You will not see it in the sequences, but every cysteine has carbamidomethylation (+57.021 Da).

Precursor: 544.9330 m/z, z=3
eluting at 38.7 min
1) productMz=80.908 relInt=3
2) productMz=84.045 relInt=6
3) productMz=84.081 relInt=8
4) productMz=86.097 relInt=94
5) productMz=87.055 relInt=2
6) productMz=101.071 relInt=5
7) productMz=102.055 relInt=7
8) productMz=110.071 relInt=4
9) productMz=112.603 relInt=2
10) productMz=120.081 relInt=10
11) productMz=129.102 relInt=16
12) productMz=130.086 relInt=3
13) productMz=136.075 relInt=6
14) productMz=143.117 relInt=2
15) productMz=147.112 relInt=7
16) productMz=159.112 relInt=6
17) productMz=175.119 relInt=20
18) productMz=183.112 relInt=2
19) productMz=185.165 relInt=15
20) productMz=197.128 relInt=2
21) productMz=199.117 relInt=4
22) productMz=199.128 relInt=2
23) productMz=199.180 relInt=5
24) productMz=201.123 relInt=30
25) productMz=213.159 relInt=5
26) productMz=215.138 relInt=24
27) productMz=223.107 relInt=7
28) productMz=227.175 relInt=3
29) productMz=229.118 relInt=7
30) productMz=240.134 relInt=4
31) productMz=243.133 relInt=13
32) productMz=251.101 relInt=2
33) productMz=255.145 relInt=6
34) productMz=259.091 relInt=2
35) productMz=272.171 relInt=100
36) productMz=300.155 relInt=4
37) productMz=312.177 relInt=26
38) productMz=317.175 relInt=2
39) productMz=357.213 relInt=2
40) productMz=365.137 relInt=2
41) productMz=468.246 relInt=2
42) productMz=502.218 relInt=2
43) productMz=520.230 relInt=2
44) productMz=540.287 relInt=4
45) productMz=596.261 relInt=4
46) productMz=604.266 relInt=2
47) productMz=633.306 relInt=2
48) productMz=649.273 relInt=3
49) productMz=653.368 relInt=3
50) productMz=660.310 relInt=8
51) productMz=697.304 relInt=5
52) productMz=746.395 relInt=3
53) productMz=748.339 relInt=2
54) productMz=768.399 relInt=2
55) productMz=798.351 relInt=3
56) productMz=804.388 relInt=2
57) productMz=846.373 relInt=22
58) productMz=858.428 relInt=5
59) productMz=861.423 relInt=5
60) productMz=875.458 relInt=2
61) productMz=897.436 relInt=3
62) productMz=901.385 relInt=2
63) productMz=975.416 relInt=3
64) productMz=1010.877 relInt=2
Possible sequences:
1) DLSYEKEDIIDHR, 99%
Modifications: none; Molecular formula: C70H109N19O26; Monoisotopic mass: 1631.7791 Da; Matched intensity: 39%; Bonds covered: 7 of 12; Protein: Erythrocyte membrane protein, putative (A0A5K4F7L8); Taxon: Schistosoma mansoni; Order not shown by the fragments: D1-L2, S3-K6, I10-D11
Explained peaks: 84.045 -> immonium E-H2O; 84.081 -> immonium K-NH3; 86.097 -> immonium L/I; 102.055 -> immonium E; 110.071 -> immonium H; 136.075 -> immonium Y; 175.119 -> y1; 201.123 -> a2; 229.118 -> b2; 312.177 -> y2; 540.287 -> y4; 653.368 -> y5; 768.399 -> y6; 897.436 -> y7
Probable co-eluting peptide: LEGESWDPR (2+), giving 243.133 -> b2; 272.171 -> y2; 300.155 -> b3; 660.310 -> y5; 846.373 -> y7; 975.416 -> y8

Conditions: organism=Schistosoma mansoni. The sample: material: esophageal fragment of adult worm; time: adult, 45 days after mouse infection. The peptides come from proteins digested with trypsin. Recorded on Q Exactive HF.